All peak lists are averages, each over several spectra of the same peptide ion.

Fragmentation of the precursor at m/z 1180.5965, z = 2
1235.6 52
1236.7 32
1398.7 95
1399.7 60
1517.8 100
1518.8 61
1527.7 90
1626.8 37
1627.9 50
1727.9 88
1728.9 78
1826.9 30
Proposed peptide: [+304.2054]-TQVTVEYYNDNGAMVPVR
Reliability: 0.90
Theoretical neutral mass: 2359.1785 Da
Matched intensity: 94%
Cleavages seen: 7 of 17
Order not fixed by the main ion series: T1-Q2, Y8-D10, N11-R18
Peak labels: 1235.6: y11, 1236.7: y11+i, 1398.7: y12, 1399.7: y12+i, 1517.8: b10, 1518.8: b10+i, 1527.7: y13, 1626.8: y14, 1727.9: y15, 1728.9: y15+i, 1826.9: y16

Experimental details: In terms of species, the sample is from Arabidopsis thaliana. Tandem mass spectra were obtained by CID. The fragment scans are low resolution (about ±0.5 m/z).